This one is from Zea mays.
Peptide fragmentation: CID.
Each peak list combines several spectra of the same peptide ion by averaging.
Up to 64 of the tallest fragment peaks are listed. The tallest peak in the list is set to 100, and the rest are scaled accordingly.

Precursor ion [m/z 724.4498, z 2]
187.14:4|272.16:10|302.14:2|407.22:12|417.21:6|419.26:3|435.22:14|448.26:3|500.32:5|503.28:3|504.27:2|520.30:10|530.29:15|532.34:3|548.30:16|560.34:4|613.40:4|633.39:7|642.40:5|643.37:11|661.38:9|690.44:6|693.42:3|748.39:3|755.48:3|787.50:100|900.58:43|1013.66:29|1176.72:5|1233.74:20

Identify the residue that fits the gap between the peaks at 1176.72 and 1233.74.
Gap 57.02: glycine (G), residue mass 57.02.

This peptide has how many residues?
The peptide has 13 residues.

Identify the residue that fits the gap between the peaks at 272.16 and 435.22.
A residue mass of 163.06, that of tyrosine (Y), matches the observed gap of 163.06.

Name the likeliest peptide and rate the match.
1. TLGYLLPGFILLK (very strong, 99%)

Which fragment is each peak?
187.14 (a(2)); 272.16 (b(3)); 302.14 (int PGF); 407.22 (a(4)); 417.21 (b(4)-18); 435.22 (b(4)); 520.30 (a(5)); 530.29 (b(5)-18); 548.30 (b(5)); 633.39 (a(6)); 643.37 (b(6)-18); 661.38 (b(6)); 690.44 (y(6)); 787.50 (y(7)); 900.58 (y(8)); 1013.66 (y(9)); 1176.72 (y(10)); 1233.74 (y(11))

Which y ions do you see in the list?
y6, y7, y8, y9, y10 and y11.

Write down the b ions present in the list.
b3, b4, b5 and b6.